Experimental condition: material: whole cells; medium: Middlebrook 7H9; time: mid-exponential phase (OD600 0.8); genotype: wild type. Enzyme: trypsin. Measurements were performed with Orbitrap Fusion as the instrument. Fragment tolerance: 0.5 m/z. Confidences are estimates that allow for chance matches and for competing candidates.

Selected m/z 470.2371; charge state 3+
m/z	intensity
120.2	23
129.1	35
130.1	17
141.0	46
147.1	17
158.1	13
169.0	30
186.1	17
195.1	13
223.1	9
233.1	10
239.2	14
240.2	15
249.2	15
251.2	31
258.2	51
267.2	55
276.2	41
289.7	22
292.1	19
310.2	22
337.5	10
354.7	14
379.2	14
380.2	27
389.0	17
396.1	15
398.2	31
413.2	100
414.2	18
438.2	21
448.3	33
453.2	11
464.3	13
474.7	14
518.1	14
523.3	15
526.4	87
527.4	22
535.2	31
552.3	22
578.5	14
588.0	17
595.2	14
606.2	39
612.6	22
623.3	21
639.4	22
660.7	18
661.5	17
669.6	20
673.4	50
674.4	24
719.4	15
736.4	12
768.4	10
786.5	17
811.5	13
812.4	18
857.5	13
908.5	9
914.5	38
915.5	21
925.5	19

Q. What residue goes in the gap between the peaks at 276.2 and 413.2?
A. The two peaks differ by 137.0; this matches histidine (H), residue mass 137.1.

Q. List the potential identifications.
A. ANGDHGAIFLHEK
ID confidence: confident
Other possibilities: -

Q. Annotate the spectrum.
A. y3 413.2, y9^2 or y4 526.4, y2-H2O 258.2, y5 673.4, y2 276.2, y8 914.5, y1-H2O 129.1, b2-NH3 169.0, y5 iso1 674.4, imm F 120.2, y11^2 612.6, b6 552.3, y8 iso1 915.5, b7 623.3, y12^2 669.6, y3 iso1 414.2, y6 786.5, b2 186.1, y1 147.1, p-H2O^3 464.3, a2 158.1, y7 857.5, b8 736.4

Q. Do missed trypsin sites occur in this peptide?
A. Zero missed sites.

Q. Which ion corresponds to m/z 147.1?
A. What appears at m/z 147.1 is y1, namely the last residue (K), charge 1+.